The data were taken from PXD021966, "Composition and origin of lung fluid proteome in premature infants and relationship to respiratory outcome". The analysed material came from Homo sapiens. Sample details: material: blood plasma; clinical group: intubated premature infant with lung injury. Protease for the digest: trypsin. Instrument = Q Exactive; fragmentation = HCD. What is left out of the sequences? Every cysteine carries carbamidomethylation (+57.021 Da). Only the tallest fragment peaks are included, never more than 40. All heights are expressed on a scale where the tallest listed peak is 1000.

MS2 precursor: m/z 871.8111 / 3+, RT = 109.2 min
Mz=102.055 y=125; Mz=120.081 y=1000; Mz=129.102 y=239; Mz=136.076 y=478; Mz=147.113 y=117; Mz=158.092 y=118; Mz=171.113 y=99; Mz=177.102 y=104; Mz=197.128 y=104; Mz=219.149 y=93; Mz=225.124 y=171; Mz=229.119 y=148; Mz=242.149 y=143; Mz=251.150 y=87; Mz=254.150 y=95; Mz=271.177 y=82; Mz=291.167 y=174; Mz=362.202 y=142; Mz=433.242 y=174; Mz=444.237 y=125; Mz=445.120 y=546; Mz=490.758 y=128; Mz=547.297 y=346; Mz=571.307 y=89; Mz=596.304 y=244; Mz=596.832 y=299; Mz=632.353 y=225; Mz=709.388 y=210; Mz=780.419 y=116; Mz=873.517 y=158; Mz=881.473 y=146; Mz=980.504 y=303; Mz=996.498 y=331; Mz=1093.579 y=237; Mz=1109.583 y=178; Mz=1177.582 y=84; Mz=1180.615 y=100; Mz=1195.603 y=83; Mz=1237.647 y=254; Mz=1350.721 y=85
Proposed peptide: LHLETDSLALVALGALDTALYAAGSK
Estimated confidence: 99%
Modified residues: none
Calculated monoisotopic mass: 2612.4061 Da
Mass error: +2.0 ppm
Intensity explained: 64%
Backbone bonds with an ion: 17 of 25
Measured neutral mass: 2612.411 Da
Order not fixed by the main ion series: L1-H2, L3-A9, G24-S25
Peak annotations: 147.113: y1; 291.167: y3; 362.202: y4; 433.242: y5; 596.304: y6; 709.388: y7; 780.419: y8; 881.473: y9; 996.498: y10; 1109.583: y11; 1180.615: y12; 1237.647: y13; 1350.721: y14; 251.150: b2; 980.504: b9; 490.758: b9²⁺; 1093.579: b10; 547.297: b10²⁺; 596.832: b11²⁺; 632.353: b12²⁺; 129.102: y1-H2O; 171.113: internal VA; 229.119: internal LD; 242.149: internal ALG; 102.055: Imm-E; 136.076: Imm-Y